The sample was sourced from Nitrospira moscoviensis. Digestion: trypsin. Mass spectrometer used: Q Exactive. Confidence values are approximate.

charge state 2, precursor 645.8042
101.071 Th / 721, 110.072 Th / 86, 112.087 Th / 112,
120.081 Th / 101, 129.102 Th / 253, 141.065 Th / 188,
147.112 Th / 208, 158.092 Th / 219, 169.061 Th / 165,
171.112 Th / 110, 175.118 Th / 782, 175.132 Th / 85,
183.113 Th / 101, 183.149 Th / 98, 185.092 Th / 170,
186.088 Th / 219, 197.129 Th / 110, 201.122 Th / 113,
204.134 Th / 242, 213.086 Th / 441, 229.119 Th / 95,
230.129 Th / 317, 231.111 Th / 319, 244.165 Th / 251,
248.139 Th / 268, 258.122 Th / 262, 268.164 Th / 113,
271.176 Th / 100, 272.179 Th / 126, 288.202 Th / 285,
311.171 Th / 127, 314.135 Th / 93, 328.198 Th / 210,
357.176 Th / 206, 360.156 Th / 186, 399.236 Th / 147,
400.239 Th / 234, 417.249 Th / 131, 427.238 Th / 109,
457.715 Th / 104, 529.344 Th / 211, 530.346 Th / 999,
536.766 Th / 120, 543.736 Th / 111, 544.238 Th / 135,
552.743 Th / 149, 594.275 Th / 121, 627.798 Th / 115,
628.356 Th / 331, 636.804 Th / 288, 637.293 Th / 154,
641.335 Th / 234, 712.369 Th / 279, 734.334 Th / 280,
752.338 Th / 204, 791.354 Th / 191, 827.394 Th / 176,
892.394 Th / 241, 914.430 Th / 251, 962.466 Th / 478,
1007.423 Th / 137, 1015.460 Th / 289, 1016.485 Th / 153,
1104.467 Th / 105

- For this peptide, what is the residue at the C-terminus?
  That is arginine (R).

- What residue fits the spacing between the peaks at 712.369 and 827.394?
  Taking the difference yields 115.025, in agreement with aspartate (D), residue mass 115.027.

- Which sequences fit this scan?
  {"QFTSDASHELR": "99%"}

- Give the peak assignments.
  101.071	a(1)+
110.072	imm. H
112.087	imm. R-NH3
120.081	imm. F
158.092	y(1)-NH3+
175.118	y(1)+
248.139	a(2)+
258.122	b(2)-H2O+
271.176	y(2)-NH3+
288.202	y(2)+
360.156	b(3)-NH3+
399.236	y(3)-H2O+
417.249	y(3)+
457.715	y(8)++
636.804	parent-H2O++
637.293	parent-NH3++
641.335	y(5)+
712.369	y(6)+
827.394	y(7)+
914.430	y(8)+

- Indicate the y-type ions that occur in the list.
  y1, y2, y3, y5, y6, y7 and y8.

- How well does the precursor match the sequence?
  The m/z calculates to 645.8073, so the error is -4.8 ppm.